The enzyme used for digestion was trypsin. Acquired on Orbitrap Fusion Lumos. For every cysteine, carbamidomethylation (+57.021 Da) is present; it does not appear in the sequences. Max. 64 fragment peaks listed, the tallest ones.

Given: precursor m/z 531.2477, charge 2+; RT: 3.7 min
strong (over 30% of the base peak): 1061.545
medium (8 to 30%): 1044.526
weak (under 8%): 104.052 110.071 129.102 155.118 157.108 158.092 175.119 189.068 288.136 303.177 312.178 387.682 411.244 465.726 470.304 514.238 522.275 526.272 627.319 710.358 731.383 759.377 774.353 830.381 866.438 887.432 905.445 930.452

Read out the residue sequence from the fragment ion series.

The precursor ion (m/z 531.2477, charge 2+) has a neutral mass of 1060.481 Da.

y series, read from the C-terminus, starting from water plus a proton (19.018):
y1 175.119: +156.101 = R
y2 312.178: +137.059 = H
y3 411.244: +99.066 = V
y4 526.272: +115.028 = D
y5 627.319: +101.047 = T
y6 774.353: +147.034 = M(+15.99)
y(n) 930.452: +156.099 = a gap consistent with R, or G + V
Step from the last y ion to MH+: 131.04 = M

b series, read from the N-terminus, beginning at a proton (1.007):
b2 189.068: +188.061 = a gap consistent with G + M, or S + T
b3 288.136: +99.068 = V

The complement of y 930.452 lies 57.02 from b 189.068: G

So the match is MGVM[Oxidation]TDVHR, and its mass works out to 1060.479 Da.

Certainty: very strong
Annotation: [(627.319, "y5"), (175.119, "y1"), (710.358, "y6-CH4SO"), (189.068, "b2"), (312.178, "y2"), (774.353, "y6"), (387.682, "y6²⁺"), (288.136, "b3"), (104.052, "imm(M)"), (526.272, "y4"), (411.244, "y3"), (110.071, "imm(H)"), (465.726, "y8²⁺"), (930.452, "y8"), (157.108, "y1-H2O"), (158.092, "y1-NH3")]